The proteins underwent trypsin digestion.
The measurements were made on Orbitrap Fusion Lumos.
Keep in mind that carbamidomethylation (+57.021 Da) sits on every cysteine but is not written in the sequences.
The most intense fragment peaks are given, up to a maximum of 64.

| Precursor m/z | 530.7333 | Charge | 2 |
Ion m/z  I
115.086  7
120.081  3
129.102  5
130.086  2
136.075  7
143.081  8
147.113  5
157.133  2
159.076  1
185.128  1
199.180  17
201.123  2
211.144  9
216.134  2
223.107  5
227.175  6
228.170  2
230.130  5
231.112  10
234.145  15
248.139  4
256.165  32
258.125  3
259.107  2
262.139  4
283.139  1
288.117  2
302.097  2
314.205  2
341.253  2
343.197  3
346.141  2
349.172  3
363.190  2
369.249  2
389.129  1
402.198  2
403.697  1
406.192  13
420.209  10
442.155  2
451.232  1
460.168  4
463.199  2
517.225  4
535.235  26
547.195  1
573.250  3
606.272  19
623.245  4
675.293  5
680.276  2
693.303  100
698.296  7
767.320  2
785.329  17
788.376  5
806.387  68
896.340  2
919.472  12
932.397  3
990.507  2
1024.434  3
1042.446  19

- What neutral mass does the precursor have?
  Neutral mass: 1059.452 Da; formula: (m/z − 1.00728) × 2.

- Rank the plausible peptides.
  QFSYDGTDK - 99%

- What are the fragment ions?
  535.235: y5 | 785.329: y7 | 420.209: y4 | 698.296: y6 | 136.075: imm Y | 147.113: y1 | 129.102: y1-18 | 517.225: y5-18 | 262.139: y2 | 248.139: a2 | 623.245: b5-18 | 120.081: imm F | 258.125: b2-18 | 932.397: y8 | 402.198: y4-18 | 896.340: b8-18 | 130.086: y1-17 | 259.107: b2-17 | 346.141: b3-17 | 767.320: y7-18 | 363.190: y3 | 389.129: internal DGTD
Another precursor seems to contribute: AAIISAEGDSK, charge 2, m/z 531.28; its peaks: 143.081: b2 | 234.145: y2 | 256.165: b3 | 349.172: y3 | 369.249: b4 | 406.192: y4 | 606.272: y6 | 693.303: y7 | 806.387: y8 | 919.472: y9 | 990.507: y10